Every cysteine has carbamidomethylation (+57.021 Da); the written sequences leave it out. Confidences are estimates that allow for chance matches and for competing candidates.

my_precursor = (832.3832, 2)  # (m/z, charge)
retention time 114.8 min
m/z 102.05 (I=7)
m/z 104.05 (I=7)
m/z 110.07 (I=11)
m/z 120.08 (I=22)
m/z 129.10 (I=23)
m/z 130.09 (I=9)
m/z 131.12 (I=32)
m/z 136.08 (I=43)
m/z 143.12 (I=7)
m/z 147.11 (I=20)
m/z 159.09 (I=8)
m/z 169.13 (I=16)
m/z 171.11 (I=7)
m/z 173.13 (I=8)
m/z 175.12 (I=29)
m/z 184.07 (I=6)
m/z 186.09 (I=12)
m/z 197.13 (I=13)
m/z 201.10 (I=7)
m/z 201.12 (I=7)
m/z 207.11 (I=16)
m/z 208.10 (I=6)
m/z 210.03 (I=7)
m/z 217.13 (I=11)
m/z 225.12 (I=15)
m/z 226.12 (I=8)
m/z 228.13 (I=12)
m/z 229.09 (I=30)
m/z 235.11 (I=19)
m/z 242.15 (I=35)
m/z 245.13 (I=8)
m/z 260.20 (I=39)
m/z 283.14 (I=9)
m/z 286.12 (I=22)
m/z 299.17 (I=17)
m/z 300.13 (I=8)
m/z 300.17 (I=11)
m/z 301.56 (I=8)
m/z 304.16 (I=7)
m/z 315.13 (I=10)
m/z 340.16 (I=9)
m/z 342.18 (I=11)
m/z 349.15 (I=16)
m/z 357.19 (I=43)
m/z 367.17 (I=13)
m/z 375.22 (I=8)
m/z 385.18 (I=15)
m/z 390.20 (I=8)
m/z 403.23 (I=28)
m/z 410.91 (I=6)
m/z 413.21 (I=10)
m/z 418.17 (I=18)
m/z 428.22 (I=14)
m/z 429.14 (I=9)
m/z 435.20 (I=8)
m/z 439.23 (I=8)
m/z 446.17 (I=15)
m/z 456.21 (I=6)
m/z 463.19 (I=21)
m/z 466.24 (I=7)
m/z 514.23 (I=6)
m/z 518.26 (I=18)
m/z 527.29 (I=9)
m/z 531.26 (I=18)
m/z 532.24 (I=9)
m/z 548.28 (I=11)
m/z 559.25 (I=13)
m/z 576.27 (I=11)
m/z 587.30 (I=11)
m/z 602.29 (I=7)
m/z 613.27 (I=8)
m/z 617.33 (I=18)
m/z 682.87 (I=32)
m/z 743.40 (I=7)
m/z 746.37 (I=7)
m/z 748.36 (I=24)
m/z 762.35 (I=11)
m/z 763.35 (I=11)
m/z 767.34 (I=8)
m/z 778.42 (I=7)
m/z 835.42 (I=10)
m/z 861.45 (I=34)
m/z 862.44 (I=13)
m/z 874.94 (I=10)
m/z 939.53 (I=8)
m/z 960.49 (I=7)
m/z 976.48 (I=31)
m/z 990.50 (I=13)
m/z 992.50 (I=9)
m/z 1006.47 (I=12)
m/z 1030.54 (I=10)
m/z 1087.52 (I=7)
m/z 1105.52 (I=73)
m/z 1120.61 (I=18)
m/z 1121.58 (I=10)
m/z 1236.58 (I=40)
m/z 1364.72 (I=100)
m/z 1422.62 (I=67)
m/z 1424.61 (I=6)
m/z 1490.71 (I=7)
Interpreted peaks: {"y1": 175.12, "y2": 304.16, "y3": 403.23, "y4": 518.26, "y5": 617.33, "y6": 748.36, "y7": 861.45, "y8": 976.48, "y9": 1105.52, "y10": 1236.58, "y12": 1422.62, "b2": 242.15, "b3": 299.17, "b4": 428.22, "b5": 559.25, "y9-H2O": 1087.52, "y13-NH3^2": 767.34, "b2-NH3": 225.12, "a5": 531.26, "int(QGE)": 315.13, "int(QGEM)": 446.17, "Imm-E": 102.05, "Imm-M": 104.05}
Possible identities:
- LQGEMEDLMVDVER [0.99]
Calculated mass: 1662.7593 Da
Cleavages seen: 12 of 13
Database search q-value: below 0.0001
Observed mass: 1662.752 Da
Residues whose order the peaks leave open: L1-Q2

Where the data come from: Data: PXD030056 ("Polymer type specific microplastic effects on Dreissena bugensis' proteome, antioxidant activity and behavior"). This sample is of Dreissena rostriformis bugensis origin. Experimental condition: material: digestive gland. Digestion enzyme: trypsin. Data were collected on Q Exactive HF-X.